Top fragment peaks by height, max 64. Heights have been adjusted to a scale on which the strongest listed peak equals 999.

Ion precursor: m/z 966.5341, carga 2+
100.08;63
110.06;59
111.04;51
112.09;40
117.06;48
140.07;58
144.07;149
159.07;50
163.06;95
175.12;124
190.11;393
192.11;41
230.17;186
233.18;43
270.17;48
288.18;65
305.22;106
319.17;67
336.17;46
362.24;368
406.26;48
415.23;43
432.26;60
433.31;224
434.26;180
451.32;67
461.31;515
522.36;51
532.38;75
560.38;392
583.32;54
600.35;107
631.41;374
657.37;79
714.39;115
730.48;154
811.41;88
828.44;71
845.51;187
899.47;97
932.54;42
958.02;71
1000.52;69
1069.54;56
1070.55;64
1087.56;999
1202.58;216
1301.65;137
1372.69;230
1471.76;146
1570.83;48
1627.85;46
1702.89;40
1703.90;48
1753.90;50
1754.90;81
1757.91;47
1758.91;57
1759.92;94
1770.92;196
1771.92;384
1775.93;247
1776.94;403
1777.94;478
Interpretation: [TMTpro]-GVVAVDSTANGGPALGSR
Estimated probability: 99%
PTMs: a TMTpro tag on the N-terminus; Molecular formula: C75[13C]7H139N23[15N]2O28; Calculated mass: 1931.0397 Da; Backbone bonds with an ion: 15 of 17; Measured neutral mass: 1931.054 Da
Assigned peaks:
| m/z | ion |
|---|---|
| 175.12 | y1 +R |
| 319.17 | y3 +GS |
| 432.26 | y4 +L |
| 600.35 | y6 +PA |
| 657.37 | y7 +G |
| 714.39 | y8 +G |
| 828.44 | y9 +N |
| 899.47 | y10 +A |
| 1000.52 | y11 +T |
| 1087.56 | y12 +S |
| 1202.58 | y13 +D |
| 1301.65 | y14 +V |
| 1372.69 | y15 +A |
| 1471.76 | y16 +V |
| 1570.83 | y17 +V |
| 362.24 | b1 +[TMTpro]-G |
| 461.31 | b2 +V |
| 560.38 | b3 +V |
| 631.41 | b4 +A |
| 730.48 | b5 +V |
| 845.51 | b6 +D |
| 932.54 | b7 +S |
| 415.23 | y4-NH3 |
| 583.32 | y6-NH3 |
| 811.41 | y9-NH3 |
| 1069.54 | y12-H2O |
| 433.31 | a2 |
| 532.38 | a3 |
| 958.02 | p-NH3^2 |
| 112.09 | imm(R-NH3) |
| 305.22 | tag ion |
| 1070.55 | y12-H2O M+1 |

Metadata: The biological material was derived from Mus musculus. Digestion protease: trypsin. Which instrument and fragmentation? Q Exactive HF and HCD.